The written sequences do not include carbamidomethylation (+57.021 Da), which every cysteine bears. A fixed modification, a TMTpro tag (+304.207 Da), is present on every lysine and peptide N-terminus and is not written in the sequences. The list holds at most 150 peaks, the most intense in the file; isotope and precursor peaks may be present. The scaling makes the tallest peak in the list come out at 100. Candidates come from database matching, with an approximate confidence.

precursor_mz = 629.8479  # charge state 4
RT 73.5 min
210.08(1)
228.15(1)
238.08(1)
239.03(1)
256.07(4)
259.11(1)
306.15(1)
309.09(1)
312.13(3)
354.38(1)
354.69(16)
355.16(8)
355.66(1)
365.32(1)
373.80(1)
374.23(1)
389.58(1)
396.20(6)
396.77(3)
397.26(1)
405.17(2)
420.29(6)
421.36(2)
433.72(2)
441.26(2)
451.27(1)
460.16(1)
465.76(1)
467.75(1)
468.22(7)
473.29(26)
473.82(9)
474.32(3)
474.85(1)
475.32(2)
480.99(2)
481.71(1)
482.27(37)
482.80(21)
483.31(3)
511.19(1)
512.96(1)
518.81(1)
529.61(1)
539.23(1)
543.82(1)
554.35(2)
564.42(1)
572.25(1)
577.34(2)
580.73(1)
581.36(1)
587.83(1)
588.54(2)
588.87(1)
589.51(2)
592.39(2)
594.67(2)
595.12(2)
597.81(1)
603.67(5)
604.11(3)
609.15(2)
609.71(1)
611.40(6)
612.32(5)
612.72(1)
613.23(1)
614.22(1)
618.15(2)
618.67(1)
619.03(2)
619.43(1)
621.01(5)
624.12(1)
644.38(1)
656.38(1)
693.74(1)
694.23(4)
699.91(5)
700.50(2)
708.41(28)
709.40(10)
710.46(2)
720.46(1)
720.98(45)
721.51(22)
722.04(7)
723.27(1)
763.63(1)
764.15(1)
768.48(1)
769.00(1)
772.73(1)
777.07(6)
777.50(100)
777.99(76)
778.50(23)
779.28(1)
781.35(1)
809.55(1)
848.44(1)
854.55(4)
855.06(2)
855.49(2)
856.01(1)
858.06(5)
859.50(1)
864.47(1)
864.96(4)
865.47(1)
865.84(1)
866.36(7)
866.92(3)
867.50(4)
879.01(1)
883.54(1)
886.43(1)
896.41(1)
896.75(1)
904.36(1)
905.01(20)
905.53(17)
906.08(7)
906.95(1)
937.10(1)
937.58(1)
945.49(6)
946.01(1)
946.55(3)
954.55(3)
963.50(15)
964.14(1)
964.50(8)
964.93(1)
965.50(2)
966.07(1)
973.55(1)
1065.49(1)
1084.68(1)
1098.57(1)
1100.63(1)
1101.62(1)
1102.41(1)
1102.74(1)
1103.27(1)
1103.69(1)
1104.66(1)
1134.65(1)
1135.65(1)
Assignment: DPQTLARPWAIPGTPGLEHR
Match confidence: 65%
Other possibilities: DPQTLARPWALPGTPGLEHR (30%)
The I/L forms fit the peaks equally well.
Neutral mass: 2515.362 Da
Fragment annotation for the leading candidate: 312.13 (y2), 611.40 (y5), 708.41 (y6), 354.69 (y6++), 866.36 (y8), 963.50 (y9), 482.27 (y9++), 420.29 (b1), 720.98 (b10++), 777.50 (b11++), 854.55 (b13++), 905.01 (b14++), 945.49 (y9-H2O), 421.36 (b1 13C), 709.40 (y6 13C)

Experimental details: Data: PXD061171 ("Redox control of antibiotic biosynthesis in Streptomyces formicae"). Organism: Streptomyces formicae. Experimental condition: material: whole-cell biomass; medium: SFM agar; time: 5 days growth. Digestion was done with trypsin. The instrument was Orbitrap Eclipse, and the fragmentation method was CID. Fragment tolerance: 0.5 m/z.